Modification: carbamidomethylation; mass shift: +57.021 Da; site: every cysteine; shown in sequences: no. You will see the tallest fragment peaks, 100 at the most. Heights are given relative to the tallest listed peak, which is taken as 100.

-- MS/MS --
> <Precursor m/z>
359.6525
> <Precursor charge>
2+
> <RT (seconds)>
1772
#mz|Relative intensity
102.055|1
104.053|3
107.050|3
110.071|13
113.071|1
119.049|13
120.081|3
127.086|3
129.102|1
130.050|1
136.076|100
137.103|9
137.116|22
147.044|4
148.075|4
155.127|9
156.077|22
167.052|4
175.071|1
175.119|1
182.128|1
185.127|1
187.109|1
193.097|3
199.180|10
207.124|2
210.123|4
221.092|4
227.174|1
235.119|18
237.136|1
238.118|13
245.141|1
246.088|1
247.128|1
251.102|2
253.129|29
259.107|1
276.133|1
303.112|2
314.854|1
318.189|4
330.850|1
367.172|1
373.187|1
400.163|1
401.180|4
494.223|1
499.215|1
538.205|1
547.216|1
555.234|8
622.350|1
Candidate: YGMNPH (strong, 95%)
Mods: none
Molecular formula: C31H43N9O9S
Calculated monoisotopic mass: 717.2904 Da
Error: +0.0 ppm
Matched intensity: 60%
Bond coverage: 5 of 5
Taxon: Homo sapiens
Fragment ions:
  156.08 y1
  253.13 y2
  367.17 y3
  555.23 y5
  221.09 b2
  235.12 y2-H2O
  538.21 y5-NH3
  193.10 a2
  246.09 MN internal
  303.11 GMN internal
  400.16 GMNP internal
  104.05 imm(M)
  110.07 imm(H)
  136.08 imm(Y)

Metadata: This one is from Homo sapiens. The experiment used HCD for fragmentation.